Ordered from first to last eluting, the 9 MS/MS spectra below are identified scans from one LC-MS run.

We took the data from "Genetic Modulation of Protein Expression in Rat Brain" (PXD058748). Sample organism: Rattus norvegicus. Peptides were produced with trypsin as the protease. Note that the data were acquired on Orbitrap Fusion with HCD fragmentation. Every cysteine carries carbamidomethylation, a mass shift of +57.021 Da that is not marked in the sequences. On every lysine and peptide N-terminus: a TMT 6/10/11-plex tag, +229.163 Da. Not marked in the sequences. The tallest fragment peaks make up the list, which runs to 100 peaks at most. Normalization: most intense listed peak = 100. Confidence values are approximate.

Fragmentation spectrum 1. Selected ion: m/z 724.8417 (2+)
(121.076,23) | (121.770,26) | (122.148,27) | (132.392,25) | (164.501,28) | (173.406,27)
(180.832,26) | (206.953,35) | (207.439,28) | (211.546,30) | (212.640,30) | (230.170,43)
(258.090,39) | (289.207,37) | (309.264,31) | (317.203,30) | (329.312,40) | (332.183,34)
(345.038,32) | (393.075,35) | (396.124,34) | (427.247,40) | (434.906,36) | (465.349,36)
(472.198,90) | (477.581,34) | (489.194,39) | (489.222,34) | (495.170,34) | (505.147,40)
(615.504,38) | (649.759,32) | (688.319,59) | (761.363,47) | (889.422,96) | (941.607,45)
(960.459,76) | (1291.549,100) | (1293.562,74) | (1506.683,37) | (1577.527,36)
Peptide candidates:
1. SGGGSGEAGAPCGR (90%)
PTMs: only the fixed ones; Share of listed intensity explained: 30%; Organism: Rattus norvegicus; Neutral mass: 1447.669 Da
Fragment ions: [(230.170, "tag ion"), (289.207, "a1"), (317.203, "b1"), (472.198, "y4-NH3"), (489.222, "y4"), (688.319, "y7"), (761.363, "b7"), (889.422, "b9"), (960.459, "b10")]

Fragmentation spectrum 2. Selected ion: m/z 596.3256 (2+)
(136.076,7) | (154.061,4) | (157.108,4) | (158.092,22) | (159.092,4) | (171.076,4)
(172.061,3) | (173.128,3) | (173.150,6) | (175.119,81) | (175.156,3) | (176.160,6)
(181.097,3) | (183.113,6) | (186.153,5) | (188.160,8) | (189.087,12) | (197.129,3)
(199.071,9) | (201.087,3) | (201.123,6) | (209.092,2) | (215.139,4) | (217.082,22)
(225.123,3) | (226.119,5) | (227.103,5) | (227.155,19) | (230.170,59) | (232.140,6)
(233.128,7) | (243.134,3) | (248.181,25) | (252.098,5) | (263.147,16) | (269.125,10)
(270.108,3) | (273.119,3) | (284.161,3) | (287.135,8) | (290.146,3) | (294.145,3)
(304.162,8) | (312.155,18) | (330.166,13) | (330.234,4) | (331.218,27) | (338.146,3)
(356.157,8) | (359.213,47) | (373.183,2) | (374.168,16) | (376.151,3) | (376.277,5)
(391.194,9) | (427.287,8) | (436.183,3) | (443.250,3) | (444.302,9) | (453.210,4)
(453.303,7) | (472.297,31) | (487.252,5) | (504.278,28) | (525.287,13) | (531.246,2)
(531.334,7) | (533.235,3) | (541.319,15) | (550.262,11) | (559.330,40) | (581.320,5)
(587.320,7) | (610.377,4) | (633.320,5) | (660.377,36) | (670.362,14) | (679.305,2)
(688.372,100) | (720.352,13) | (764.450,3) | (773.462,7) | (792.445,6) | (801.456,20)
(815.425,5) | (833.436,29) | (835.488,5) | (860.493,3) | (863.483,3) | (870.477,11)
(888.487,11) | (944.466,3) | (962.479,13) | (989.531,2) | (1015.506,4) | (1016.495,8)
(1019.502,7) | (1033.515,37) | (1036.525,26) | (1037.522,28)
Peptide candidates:
1. ELSEISER (99%)
PTMs: only the fixed ones; Share of listed intensity explained: 66%; Organism: Rattus norvegicus; Neutral mass: 1190.637 Da
Fragment ions: [(157.108, "y1-H2O"), (158.092, "y1-NH3"), (173.128, "int LS-CO"), (175.119, "y1"), (183.113, "int LS-H2O"), (189.087, "int SE-CO"), (199.071, "int SE-H2O"), (201.123, "int LS"), (215.139, "int EI-CO"), (217.082, "int SE"), (225.123, "int EI-H2O"), (230.170, "tag ion"), (243.134, "int EI"), (287.135, "y2-NH3"), (304.162, "y2"), (312.155, "int LSE-H2O"), (330.166, "int LSE"), (331.218, "a1"), (359.213, "b1"), (373.183, "y3-H2O"), (374.168, "y3-NH3"), (391.194, "y3"), (443.250, "int LSEI"), (444.302, "a2"), (472.297, "b2"), (487.252, "y4-NH3"), (504.278, "y4"), (531.334, "a3"), (541.319, "b3-H2O"), (559.330, "b3"), (587.320, "p-H2O^2"), (633.320, "y5"), (660.377, "a4"), (670.362, "b4-H2O"), (688.372, "b4"), (720.352, "y6"), (773.462, "a5"), (801.456, "b5"), (815.425, "y7-H2O"), (833.436, "y7"), (860.493, "a6"), (870.477, "b6-H2O"), (888.487, "b6")]

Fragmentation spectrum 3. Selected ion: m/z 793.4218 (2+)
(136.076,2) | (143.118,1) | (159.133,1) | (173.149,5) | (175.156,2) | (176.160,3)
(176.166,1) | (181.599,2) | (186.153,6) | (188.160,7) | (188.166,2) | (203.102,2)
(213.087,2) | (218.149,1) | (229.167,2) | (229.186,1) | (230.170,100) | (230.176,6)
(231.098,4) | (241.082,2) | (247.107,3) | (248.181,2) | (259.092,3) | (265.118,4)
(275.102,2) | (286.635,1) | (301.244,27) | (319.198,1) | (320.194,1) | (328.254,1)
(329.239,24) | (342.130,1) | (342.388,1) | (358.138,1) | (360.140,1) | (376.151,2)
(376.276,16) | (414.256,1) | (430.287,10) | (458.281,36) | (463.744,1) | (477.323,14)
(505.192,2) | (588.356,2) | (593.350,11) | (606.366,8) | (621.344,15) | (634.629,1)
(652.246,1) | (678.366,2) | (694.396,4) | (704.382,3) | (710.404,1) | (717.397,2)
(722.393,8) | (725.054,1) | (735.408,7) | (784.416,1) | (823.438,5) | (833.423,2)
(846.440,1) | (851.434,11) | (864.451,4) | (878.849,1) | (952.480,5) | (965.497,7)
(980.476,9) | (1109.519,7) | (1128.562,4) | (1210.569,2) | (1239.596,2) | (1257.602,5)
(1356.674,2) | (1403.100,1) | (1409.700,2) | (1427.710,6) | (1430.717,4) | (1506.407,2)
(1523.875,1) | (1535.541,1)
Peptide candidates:
1. VEYTEEETK (99%)
PTMs: only the fixed ones; Share of listed intensity explained: 81%; Organism: Rattus norvegicus; Neutral mass: 1584.829 Da
Fragment ions: [(136.076, "immonium Y"), (203.102, "int TE-CO"), (213.087, "int TE-H2O"), (230.170, "tag ion"), (231.098, "int TE"), (241.082, "int EE-H2O"), (247.107, "int YT-H2O"), (259.092, "int EE"), (265.118, "int YT"), (301.244, "a1"), (329.239, "b1"), (342.130, "int TEE-H2O"), (360.140, "int TEE"), (376.276, "y1"), (430.287, "a2"), (458.281, "b2"), (477.323, "y2"), (588.356, "y3-H2O"), (593.350, "a3"), (606.366, "y3"), (621.344, "b3"), (694.396, "a4"), (704.382, "b4-H2O"), (717.397, "y4-H2O"), (722.393, "b4"), (735.408, "y4"), (784.416, "p-H2O^2"), (823.438, "a5"), (833.423, "b5-H2O"), (846.440, "y5-H2O"), (851.434, "b5"), (864.451, "y5"), (952.480, "a6"), (965.497, "y6"), (980.476, "b6"), (1109.519, "b7"), (1128.562, "y7"), (1210.569, "b8"), (1239.596, "y8-H2O"), (1257.602, "y8")]

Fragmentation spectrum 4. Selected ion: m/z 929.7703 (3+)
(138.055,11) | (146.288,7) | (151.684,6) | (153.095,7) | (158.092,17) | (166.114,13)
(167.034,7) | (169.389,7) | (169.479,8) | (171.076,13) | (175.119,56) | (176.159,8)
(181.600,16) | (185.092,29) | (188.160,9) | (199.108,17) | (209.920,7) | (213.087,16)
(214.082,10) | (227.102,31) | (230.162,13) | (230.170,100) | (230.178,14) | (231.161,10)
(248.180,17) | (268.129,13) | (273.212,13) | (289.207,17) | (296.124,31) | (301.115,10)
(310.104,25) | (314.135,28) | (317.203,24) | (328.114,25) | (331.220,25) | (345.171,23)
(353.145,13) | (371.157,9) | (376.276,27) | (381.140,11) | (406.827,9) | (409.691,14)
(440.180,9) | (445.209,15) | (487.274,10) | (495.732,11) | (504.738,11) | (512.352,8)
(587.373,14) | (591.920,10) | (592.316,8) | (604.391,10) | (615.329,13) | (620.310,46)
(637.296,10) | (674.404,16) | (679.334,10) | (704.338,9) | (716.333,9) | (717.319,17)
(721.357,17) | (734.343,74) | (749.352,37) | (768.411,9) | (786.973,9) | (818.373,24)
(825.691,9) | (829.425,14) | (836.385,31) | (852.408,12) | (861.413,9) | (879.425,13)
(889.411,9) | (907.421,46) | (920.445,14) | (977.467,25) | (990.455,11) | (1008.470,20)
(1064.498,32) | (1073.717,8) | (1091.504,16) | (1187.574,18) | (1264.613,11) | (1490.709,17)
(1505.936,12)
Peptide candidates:
1. SSSEESATTTSPESISGSVPSSGSSGR (99%)
PTMs: only the fixed ones; Share of listed intensity explained: 51%; Organism: Rattus norvegicus; Neutral mass: 2786.289 Da
Fragment ions: [(158.092, "y1-NH3"), (175.119, "y1"), (230.170, "tag ion"), (289.207, "a1"), (296.124, "int SPE-H2O"), (314.135, "int SPE"), (317.203, "b1"), (592.316, "a4"), (620.310, "b4"), (637.296, "y7"), (716.333, "y8-H2O"), (717.319, "y8-NH3"), (721.357, "a5"), (734.343, "y8"), (749.352, "b5"), (818.373, "b6-H2O"), (836.385, "b6"), (879.425, "a7"), (889.411, "b7-H2O"), (907.421, "b7"), (920.445, "y10"), (977.467, "y11"), (990.455, "b8-H2O"), (1008.470, "b8"), (1064.498, "y12"), (1091.504, "b9-H2O"), (1264.613, "y14"), (1490.709, "y16")]

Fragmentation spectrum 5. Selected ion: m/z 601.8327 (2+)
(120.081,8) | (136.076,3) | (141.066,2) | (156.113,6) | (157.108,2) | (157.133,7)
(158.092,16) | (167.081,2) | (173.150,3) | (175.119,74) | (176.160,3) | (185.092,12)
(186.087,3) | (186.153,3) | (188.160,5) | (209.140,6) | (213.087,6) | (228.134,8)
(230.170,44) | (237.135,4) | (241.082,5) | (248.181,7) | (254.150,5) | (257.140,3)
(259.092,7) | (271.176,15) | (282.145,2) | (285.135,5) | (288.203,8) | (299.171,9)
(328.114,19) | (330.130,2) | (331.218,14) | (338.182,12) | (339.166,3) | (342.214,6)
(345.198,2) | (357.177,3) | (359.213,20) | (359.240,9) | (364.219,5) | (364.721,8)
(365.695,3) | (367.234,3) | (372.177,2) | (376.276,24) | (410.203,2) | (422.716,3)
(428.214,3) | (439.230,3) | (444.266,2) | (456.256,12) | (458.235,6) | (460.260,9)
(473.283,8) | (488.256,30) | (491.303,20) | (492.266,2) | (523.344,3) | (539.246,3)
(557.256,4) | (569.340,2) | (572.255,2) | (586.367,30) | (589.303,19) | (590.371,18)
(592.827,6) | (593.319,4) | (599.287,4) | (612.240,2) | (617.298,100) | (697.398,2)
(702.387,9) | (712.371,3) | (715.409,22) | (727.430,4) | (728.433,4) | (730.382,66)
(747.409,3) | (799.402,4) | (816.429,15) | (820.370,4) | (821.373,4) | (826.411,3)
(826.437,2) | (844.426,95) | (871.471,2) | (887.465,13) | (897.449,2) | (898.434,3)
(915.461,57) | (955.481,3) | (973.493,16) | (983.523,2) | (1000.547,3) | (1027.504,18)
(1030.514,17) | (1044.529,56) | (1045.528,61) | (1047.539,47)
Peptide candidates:
1. EEELNAIR (99%)
PTMs: only the fixed ones; Share of listed intensity explained: 61%; Organism: Rattus norvegicus; Neutral mass: 1201.651 Da
Fragment ions: [(157.108, "y1-H2O"), (158.092, "y1-NH3"), (175.119, "y1"), (186.087, "int NA"), (228.134, "int LN"), (230.170, "tag ion"), (241.082, "int EE-H2O"), (259.092, "int EE"), (271.176, "y2-NH3"), (288.203, "y2"), (299.171, "int LNA"), (331.218, "a1"), (339.166, "int ELN-H2O"), (342.214, "y3-NH3"), (357.177, "int ELN"), (359.213, "b1"), (359.240, "y3"), (372.177, "int EEL"), (428.214, "int ELNA"), (456.256, "y4-NH3"), (460.260, "a2"), (473.283, "y4"), (488.256, "b2"), (569.340, "y5-NH3"), (586.367, "y5"), (589.303, "a3"), (592.827, "p-H2O^2"), (593.319, "p-NH3^2"), (599.287, "b3-H2O"), (617.298, "b3"), (697.398, "y6-H2O"), (702.387, "a4"), (712.371, "b4-H2O"), (715.409, "y6"), (730.382, "b4"), (816.429, "a5"), (826.411, "b5-H2O"), (826.437, "y7-H2O"), (844.426, "b5"), (887.465, "a6"), (897.449, "b6-H2O"), (898.434, "b6-NH3"), (915.461, "b6")]

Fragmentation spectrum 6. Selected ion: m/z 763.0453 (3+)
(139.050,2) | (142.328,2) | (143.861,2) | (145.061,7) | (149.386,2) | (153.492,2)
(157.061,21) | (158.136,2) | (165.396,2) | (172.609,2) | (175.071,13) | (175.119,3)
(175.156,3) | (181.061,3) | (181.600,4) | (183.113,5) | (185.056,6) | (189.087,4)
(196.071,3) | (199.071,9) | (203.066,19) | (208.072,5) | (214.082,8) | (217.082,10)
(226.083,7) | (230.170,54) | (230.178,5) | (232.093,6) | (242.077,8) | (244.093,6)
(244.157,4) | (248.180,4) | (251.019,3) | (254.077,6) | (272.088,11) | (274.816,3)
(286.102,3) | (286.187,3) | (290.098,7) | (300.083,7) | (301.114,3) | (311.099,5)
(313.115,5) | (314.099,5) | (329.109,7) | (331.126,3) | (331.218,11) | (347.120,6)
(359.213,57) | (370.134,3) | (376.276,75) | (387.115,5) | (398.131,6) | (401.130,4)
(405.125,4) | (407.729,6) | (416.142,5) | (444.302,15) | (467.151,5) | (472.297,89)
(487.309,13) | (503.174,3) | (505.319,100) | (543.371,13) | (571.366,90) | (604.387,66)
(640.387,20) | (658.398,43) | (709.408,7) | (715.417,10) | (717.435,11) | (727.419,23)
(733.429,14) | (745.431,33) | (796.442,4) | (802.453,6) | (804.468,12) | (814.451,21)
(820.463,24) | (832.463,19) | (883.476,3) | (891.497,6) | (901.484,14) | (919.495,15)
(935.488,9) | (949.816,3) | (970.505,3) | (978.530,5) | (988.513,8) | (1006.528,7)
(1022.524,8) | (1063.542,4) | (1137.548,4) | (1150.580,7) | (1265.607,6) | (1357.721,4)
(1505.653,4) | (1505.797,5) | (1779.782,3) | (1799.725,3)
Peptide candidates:
1. ELVSSSSSGSDSDSEVEK (99%)
PTMs: only the fixed ones; Share of listed intensity explained: 84%; Organism: Rattus norvegicus; Neutral mass: 2286.114 Da
Fragment ions: [(145.061, "int SG"), (157.061, "int SS-H2O"), (175.071, "int SS"), (185.056, "int SD-H2O"), (189.087, "int SE-CO"), (199.071, "int SE-H2O"), (203.066, "int SD"), (214.082, "int SSG-H2O"), (217.082, "int SE"), (230.170, "tag ion"), (232.093, "int SSG"), (244.157, "y2-H2O^2"), (272.088, "int SDS-H2O"), (290.098, "int SDS"), (331.218, "a1"), (347.120, "int SGSD"), (359.213, "b1"), (376.276, "y1"), (405.125, "int SDSD"), (444.302, "a2"), (472.297, "b2"), (487.309, "y2-H2O"), (505.319, "y2"), (543.371, "a3"), (571.366, "b3"), (604.387, "y3"), (640.387, "b4-H2O"), (658.398, "b4"), (715.417, "y4-H2O"), (717.435, "a5"), (727.419, "b5-H2O"), (733.429, "y4"), (745.431, "b5"), (802.453, "y5-H2O"), (804.468, "a6"), (814.451, "b6-H2O"), (820.463, "y5"), (832.463, "b6"), (891.497, "a7"), (901.484, "b7-H2O"), (919.495, "b7"), (935.488, "y6"), (978.530, "a8"), (988.513, "b8-H2O"), (1006.528, "b8"), (1022.524, "y7"), (1063.542, "b9"), (1137.548, "y8"), (1150.580, "b10"), (1265.607, "b11")]

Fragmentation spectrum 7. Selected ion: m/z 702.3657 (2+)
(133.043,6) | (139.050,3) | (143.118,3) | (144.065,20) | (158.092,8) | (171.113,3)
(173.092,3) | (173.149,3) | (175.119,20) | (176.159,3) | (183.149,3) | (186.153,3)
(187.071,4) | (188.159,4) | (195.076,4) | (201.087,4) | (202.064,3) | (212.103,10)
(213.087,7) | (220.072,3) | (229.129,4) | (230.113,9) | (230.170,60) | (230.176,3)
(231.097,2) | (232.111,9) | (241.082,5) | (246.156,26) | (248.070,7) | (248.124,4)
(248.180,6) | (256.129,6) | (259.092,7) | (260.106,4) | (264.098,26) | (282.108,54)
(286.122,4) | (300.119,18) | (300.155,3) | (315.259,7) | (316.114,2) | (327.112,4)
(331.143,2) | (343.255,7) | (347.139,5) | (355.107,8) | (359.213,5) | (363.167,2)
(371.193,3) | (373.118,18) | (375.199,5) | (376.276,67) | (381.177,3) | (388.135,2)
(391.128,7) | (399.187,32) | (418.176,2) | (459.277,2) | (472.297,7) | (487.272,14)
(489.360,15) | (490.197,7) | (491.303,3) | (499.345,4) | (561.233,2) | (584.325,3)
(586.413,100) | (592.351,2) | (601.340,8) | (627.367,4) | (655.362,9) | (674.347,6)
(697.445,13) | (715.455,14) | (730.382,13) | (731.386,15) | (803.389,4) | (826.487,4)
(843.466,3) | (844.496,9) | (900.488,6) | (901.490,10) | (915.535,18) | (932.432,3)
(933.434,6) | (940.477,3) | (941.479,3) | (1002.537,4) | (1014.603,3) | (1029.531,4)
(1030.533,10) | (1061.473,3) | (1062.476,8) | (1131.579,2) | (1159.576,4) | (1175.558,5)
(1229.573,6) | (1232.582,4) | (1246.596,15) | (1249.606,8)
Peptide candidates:
1. IEEELGEEAR (90%)
PTMs: only the fixed ones; Share of listed intensity explained: 20%; Organism: Rattus norvegicus; Neutral mass: 1402.717 Da
Fragment ions: [(158.092, "y1-NH3"), (175.119, "y1"), (229.129, "y2-NH3"), (230.170, "tag ion"), (246.156, "y2"), (315.259, "a1"), (343.255, "b1"), (375.199, "y3"), (472.297, "b2"), (601.340, "b3"), (674.347, "y6"), (730.382, "b4"), (803.389, "y7"), (843.466, "b5"), (900.488, "b6"), (932.432, "y8"), (1029.531, "b7"), (1061.473, "y9")]

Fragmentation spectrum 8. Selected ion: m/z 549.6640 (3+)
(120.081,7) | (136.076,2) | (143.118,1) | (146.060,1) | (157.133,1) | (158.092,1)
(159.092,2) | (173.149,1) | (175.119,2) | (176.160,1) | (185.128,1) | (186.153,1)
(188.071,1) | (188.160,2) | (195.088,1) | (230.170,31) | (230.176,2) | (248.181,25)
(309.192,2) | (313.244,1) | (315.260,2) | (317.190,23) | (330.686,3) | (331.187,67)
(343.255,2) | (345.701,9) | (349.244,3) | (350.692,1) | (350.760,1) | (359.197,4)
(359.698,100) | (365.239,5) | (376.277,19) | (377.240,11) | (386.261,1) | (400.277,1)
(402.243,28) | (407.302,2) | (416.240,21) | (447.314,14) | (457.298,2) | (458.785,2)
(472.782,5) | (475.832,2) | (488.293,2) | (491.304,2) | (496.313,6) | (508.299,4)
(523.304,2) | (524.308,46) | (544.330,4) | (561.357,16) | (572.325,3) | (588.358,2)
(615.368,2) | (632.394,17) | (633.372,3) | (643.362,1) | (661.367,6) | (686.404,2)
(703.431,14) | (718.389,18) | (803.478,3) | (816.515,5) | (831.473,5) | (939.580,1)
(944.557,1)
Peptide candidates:
1. FFHGLLAANAK (99%)
PTMs: only the fixed ones; Share of listed intensity explained: 75%; Organism: Rattus norvegicus; Neutral mass: 1645.970 Da
Fragment ions: [(120.081, "immonium F"), (157.133, "int LA-CO"), (185.128, "int LA"), (195.088, "int HG"), (230.170, "tag ion"), (331.187, "b3^2"), (349.244, "a1"), (350.692, "b4-H2O^2"), (359.698, "b4^2"), (376.277, "y1"), (377.240, "b1"), (416.240, "b5^2"), (447.314, "y2"), (472.782, "b6^2"), (496.313, "a2"), (508.299, "b7^2"), (524.308, "b2"), (544.330, "y3-NH3"), (561.357, "y3"), (615.368, "y4-NH3"), (632.394, "y4"), (633.372, "a3"), (643.362, "b3-H2O"), (661.367, "b3"), (686.404, "y5-NH3"), (703.431, "y5"), (718.389, "b4"), (803.478, "a5"), (816.515, "y6"), (831.473, "b5"), (944.557, "b6")]

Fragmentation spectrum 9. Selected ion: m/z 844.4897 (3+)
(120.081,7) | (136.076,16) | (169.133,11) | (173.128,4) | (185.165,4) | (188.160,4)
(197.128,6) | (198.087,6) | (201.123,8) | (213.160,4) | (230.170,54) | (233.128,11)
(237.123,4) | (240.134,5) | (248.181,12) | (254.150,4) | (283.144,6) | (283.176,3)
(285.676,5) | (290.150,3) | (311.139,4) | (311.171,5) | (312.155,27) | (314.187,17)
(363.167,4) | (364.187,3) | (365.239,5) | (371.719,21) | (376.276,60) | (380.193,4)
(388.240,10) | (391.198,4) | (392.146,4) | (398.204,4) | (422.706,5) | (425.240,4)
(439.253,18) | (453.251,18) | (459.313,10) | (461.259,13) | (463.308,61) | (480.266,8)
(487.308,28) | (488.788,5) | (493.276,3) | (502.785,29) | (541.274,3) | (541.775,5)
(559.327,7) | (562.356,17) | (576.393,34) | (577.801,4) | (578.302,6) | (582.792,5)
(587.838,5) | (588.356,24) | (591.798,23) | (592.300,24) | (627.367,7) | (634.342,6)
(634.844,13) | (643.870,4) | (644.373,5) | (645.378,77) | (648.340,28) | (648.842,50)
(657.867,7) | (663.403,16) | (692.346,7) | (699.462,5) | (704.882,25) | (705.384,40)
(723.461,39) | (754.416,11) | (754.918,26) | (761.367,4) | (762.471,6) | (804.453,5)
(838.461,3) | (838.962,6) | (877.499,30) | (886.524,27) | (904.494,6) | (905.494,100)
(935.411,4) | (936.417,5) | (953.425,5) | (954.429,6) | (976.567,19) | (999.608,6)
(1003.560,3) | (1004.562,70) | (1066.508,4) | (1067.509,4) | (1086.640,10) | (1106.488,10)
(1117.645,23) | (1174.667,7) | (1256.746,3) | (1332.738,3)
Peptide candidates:
1. TGVTGPYVLGTGLSLYFLSK (99%)
PTMs: only the fixed ones; Share of listed intensity explained: 53%; Organism: Rattus norvegicus; Neutral mass: 2530.447 Da
Fragment ions: [(120.081, "immonium F"), (136.076, "immonium Y"), (173.128, "int VT-CO"), (185.165, "int VL-CO"), (201.123, "int VT"), (213.160, "int VL"), (230.170, "tag ion"), (283.144, "int YF-CO"), (311.139, "int YF"), (364.187, "int SLY"), (376.276, "y1"), (388.240, "b2"), (459.313, "a3"), (463.308, "y2"), (487.308, "b3"), (576.393, "y3"), (588.356, "b4"), (627.367, "b5-H2O"), (645.378, "b5"), (723.461, "y4"), (877.499, "a7"), (886.524, "y5"), (905.494, "b7"), (976.567, "a8"), (999.608, "y6"), (1004.562, "b8"), (1086.640, "y7"), (1117.645, "b9"), (1174.667, "b10"), (1256.746, "y9"), (1332.738, "b12")]